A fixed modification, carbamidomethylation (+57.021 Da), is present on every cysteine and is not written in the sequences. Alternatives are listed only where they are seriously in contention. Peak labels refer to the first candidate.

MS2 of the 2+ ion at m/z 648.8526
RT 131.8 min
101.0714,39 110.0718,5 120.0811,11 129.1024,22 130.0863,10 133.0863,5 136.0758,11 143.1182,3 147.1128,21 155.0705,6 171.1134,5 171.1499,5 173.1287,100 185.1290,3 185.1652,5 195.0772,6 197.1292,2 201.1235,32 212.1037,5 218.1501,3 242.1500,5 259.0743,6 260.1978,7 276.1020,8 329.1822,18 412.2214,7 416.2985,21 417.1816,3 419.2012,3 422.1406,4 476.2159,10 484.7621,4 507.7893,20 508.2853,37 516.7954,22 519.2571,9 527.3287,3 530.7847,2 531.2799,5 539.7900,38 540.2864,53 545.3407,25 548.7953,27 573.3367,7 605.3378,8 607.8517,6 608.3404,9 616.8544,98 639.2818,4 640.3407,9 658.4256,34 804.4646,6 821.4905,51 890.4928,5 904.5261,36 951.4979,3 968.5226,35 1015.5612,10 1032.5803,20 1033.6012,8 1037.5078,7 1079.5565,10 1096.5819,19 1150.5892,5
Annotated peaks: 173.13: a2; 616.85: p-CH4SO++; 540.29: y8-NH3++; 821.49: y6; 101.07: Q immonium; 539.79: y8-H2O++; 904.53: y7-CH4SO; 968.52: y7; 658.43: y5; 201.12: b2; 548.80: y8++; 545.34: y4; 129.10: y1-H2O; 516.80: y8-CH4SO++; 147.11: y1; 416.30: y3; 1032.58: y8-CH4SO; 1096.58: y8; 329.18: b3; 136.08: Y immonium; 1079.56: y8-NH3; 130.09: y1-NH3; 476.22: b4; 640.34: p-NH3++; 519.26: b8++; 276.10: int. QM[Oxidation]; 605.34: y9++; 260.20: y2; 573.34: y9-CH4SO++; 1037.51: b8; 412.22: b4-CH4SO; 804.46: y6-NH3; 242.15: int. LQ; 1150.59: b9; 639.28: b5; 484.76: y7++; 951.50: y7-NH3; 527.33: y4-H2O
Likeliest peptide: SLQM[Oxidation]YLERLK
Match confidence: 0.99
Formula: C57H97N15O17S
Monoisotopic mass: 1295.6908 Da
Precursor mass error: -0.1 ppm
Matched intensity: 82%
Backbone bonds with an ion: 9 of 9
Protein match: Enoyl-CoA delta isomerase 1, mitochondrial (ECI1, P42126)
Position in protein: 289-298
Protein's organism: Homo sapiens

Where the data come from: This one is from Homo sapiens. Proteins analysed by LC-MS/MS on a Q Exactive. Conditions of this sample: method: Q Exactive, LC-MS/MS. Proteins were cut into peptides with trypsin. MS2 fragmentation method: HCD.